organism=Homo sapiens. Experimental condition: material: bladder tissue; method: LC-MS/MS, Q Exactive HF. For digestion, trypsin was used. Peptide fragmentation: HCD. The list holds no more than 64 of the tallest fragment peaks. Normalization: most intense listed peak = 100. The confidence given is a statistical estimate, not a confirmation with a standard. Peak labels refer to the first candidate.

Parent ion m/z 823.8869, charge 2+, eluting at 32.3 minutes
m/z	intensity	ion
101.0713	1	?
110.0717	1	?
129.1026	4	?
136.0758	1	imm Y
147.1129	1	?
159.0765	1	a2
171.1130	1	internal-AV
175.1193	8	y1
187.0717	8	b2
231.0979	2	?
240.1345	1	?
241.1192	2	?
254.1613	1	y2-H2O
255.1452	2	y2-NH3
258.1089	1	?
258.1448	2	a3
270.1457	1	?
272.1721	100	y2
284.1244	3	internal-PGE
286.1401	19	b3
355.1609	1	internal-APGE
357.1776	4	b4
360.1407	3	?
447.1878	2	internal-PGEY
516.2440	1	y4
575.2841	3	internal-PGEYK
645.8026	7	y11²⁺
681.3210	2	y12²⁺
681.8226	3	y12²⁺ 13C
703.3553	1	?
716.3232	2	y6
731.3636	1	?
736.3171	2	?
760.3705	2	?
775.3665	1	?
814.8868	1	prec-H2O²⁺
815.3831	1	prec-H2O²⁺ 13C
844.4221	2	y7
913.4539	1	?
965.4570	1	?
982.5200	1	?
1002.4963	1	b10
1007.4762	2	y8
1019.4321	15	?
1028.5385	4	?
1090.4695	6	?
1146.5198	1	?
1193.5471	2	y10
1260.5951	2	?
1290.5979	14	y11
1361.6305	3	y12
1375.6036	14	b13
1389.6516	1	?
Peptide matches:
- DAVAPGEYKAEEDPR (confidence 0.99)
Formula: C70H107N19O27
Theoretical neutral mass: 1645.7584 Da
Precursor mass error: +0.5 ppm
Explained intensity: 79%
Backbone bonds with an ion: 11 of 14
Observed mass: 1645.759 Da
Residues the ladder does not order: D1-A2, G6-E7, E12-D13